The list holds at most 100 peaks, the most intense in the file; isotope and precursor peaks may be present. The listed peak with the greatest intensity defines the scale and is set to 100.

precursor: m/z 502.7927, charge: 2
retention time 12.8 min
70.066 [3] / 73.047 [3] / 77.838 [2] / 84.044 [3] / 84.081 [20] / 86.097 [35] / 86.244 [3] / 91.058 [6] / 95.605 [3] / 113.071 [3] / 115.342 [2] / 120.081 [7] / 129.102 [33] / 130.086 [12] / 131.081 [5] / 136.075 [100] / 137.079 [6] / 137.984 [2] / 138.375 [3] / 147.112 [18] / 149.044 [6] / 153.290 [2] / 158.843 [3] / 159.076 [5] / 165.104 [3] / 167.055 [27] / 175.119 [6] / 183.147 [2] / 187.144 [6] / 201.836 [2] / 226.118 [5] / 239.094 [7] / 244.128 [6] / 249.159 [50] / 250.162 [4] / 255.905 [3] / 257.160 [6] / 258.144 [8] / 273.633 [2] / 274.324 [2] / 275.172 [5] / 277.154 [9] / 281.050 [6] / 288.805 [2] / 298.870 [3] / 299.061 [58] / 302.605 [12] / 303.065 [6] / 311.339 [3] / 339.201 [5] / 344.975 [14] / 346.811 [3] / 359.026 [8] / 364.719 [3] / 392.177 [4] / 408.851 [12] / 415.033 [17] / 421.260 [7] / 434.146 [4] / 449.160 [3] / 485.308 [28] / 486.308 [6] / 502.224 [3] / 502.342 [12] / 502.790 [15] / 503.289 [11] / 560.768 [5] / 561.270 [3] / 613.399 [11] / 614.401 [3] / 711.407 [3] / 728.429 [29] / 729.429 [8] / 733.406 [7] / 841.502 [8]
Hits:
1) YLDKPLQK, 0.99
Modifications: none
Precursor error: +0.6 ppm
Explained intensity: 61%
Cleavages seen: 6 of 7
Protein: Fatty acid synthase subunit alpha (ASPBRDRAFT_205359, A0A1L9UUG5)
Measured neutral mass: 1003.571 Da
Annotated peaks: 70.066 imm P, 84.044 imm Q-NH3, 84.081 imm K-NH3, 86.097 imm L/I, 129.102 y1-H2O, 130.086 y1-NH3, 136.075 imm Y, 137.079 imm Y isotope, 147.112 y1, 244.128 internal DK, 249.159 a2, 250.162 a2 isotope, 257.160 y2-H2O, 258.144 y2-NH3, 275.172 y2, 277.154 b2, 339.201 internal PLQ, 364.719 y6++, 392.177 b3, 421.260 y7++, 485.308 y4, 486.308 y4 isotope, 502.790 p++, 503.289 p++ isotope, 613.399 y5, 614.401 y5 isotope, 711.407 y6-NH3, 728.429 y6, 729.429 y6 isotope, 841.502 y7

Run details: The sample material stems from Aspergillus brasiliensis CBS 101740. The sample: strain: CBS 101740; material: conidia; treatment: untreated control; dose: 0 J/cm2. Digestion of the proteins employed trypsin. The instrument in this experiment was Q Exactive HF.